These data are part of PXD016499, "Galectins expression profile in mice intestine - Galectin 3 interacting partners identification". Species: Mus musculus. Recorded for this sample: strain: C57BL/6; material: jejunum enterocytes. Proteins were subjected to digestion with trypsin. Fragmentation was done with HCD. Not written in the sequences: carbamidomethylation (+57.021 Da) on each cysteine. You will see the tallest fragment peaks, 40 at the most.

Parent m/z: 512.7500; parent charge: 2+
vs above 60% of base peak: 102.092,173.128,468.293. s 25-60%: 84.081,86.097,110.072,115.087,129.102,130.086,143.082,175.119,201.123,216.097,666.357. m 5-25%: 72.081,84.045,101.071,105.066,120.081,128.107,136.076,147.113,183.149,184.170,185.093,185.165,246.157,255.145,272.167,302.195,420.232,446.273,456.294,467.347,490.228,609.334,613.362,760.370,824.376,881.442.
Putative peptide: TVAAVM(+15.99)TCR
Assignment confidence: 0.50
Alternatives: TVTNDPSYK (confidence 0.05); something else (confidence 0.45)
Neutral mass: 1023.485 Da
Fragment annotation (top candidate):
175.119  y1
824.376  y7
201.123  b2
173.128  a2
72.081  imm V